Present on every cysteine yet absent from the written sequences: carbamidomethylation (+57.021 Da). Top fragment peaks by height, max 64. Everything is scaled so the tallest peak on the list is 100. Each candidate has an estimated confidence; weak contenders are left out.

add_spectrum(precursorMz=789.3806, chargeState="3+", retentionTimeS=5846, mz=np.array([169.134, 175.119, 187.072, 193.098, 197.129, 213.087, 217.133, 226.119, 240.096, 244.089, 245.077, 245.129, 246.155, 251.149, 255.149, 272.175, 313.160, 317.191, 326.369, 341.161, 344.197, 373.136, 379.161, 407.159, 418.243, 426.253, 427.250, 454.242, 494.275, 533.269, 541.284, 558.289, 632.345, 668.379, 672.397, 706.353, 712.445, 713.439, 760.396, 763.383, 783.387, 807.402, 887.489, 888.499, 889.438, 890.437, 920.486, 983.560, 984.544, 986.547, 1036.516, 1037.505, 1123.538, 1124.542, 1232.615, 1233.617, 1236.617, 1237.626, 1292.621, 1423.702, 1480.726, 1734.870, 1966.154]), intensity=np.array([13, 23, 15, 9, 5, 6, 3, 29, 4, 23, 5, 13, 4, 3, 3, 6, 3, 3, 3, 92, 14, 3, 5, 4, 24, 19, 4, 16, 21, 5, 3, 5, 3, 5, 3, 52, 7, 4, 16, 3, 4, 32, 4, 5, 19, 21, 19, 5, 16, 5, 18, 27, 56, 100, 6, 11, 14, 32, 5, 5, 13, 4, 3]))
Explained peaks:
mz,ion
175.119,y1
494.275,y4
706.353,y6
807.402,y7
920.486,y8
1292.621,y11
1734.870,y15
187.072,b2
407.159,b4
379.161,a4
783.387,precursor-H2O+++
344.197,internal PFV
373.136,internal DEQ
668.379,internal PQPFVV
Ranking:
- DAGYPQPFVVDEQLTPDATFR: almost certain, 99%
Elemental formula: C107H156N26O35
Theoretical neutral mass: 2365.1226 Da
Explained intensity: 23%
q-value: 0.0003
Residues whose order the peaks leave open: D1-A2, G3-Y4, P5-Q6, P7-V10, D11-Q13, P16-D17, A18-F20

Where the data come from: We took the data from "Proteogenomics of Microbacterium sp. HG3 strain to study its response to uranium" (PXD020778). organism=Microbacterium sp. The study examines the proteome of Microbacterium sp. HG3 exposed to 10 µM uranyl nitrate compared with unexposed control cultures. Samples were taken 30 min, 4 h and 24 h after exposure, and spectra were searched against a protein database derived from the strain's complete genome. The sample: strain: HG3. Cleavage enzyme: trypsin. Data acquired on Q Exactive HF.